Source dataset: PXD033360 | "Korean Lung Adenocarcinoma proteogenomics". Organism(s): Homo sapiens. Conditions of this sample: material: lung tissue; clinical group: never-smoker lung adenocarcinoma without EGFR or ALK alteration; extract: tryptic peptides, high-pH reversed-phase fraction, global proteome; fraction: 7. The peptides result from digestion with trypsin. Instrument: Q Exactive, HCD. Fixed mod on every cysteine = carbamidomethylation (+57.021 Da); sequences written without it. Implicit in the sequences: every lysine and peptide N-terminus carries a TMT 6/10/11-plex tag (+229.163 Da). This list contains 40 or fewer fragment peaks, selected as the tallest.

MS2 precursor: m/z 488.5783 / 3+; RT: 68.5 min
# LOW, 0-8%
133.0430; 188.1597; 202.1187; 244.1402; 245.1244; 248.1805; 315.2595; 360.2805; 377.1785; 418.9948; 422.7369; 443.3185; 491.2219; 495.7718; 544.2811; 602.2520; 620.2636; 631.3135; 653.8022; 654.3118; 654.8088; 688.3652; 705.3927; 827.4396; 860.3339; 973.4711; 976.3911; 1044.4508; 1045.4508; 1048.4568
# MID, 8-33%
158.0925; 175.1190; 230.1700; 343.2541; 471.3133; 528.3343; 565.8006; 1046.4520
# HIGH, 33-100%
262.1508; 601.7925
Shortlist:
#1 LQGCRENDSR (0.99)
Modifications: only the fixed ones
Molecular formula: C54[13C]4H99N20[15N]O21S
Precursor error: -1.3 ppm
Matched intensity: 76%
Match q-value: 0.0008
Source protein: Polypeptide N-acetylgalactosaminyltransferase 2 (GALNT2, Q10471)
Residues: 510-519
Measured neutral mass: 1462.713 Da
Fragment matches: 133.0430 [imm C(cam)] | 158.0925 [y1-NH3] | 175.1190 [y1] | 230.1700 [cleaved tag] | 244.1402 [y2-H2O] | 245.1244 [y2-NH3] | 262.1508 [y2] | 315.2595 [a1] | 343.2541 [b1] | 377.1785 [y3] | 422.7369 [b5(2+)] | 443.3185 [a2] | 471.3133 [b2] | 491.2219 [y4] | 528.3343 [b3] | 544.2811 [b7(2+)] | 601.7925 [b8(2+)] | 602.2520 [y5-H2O] | 620.2636 [y5] | 688.3652 [b4] | 827.4396 [b5-NH3] | 976.3911 [y8-NH3]